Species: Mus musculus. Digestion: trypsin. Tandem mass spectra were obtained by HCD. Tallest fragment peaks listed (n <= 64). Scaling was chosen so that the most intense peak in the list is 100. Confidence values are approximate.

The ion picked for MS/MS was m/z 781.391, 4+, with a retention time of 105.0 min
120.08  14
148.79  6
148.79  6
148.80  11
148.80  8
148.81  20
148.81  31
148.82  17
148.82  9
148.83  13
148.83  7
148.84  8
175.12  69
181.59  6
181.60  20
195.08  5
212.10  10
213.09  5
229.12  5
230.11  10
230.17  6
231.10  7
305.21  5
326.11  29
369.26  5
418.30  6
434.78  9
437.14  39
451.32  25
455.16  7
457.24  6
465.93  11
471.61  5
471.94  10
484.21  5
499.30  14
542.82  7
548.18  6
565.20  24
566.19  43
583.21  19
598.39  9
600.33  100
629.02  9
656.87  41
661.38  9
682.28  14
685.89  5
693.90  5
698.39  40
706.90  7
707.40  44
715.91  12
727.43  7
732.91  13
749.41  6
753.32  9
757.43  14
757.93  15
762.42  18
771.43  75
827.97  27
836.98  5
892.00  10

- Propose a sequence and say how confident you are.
  [TMTpro]-K[TMTpro]MESDLTQLQTEVEEAVQEC[Trioxidation]R (prob. 90%)

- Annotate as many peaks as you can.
  175.12 (y1) | 212.10 (TQ-H2O internal) | 213.09 (TE-H2O internal) | 229.12 (DL internal) | 230.11 (TQ internal) | 231.10 (TE internal) | 305.21 (whole tag) | 326.11 (y2) | 369.26 (b1 2+) | 434.78 (b2 2+) | 437.14 (y3-H2O) | 455.16 (y3) | 499.30 (b3 2+) | 542.82 (b4 2+) | 565.20 (y4-H2O) | 566.19 (y4-NH3) | 583.21 (y4) | 600.33 (b5 2+) | 656.87 (b6 2+) | 682.28 (y5) | 698.39 (b7-H2O 2+) | 707.40 (b7 2+) | 753.32 (y6) | 762.42 (b8-H2O 2+) | 771.43 (b8 2+) | 827.97 (b9 2+) | 892.00 (b10 2+)

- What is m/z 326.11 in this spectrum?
  The annotation at m/z 326.11 is y2, which stands for the last 2 residues (CR), charge 1+.

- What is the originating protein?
  Myosin-6 (Myh6, Q02566), residues 1731 to 1751.

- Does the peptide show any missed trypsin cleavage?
  It contains 1, located after K1.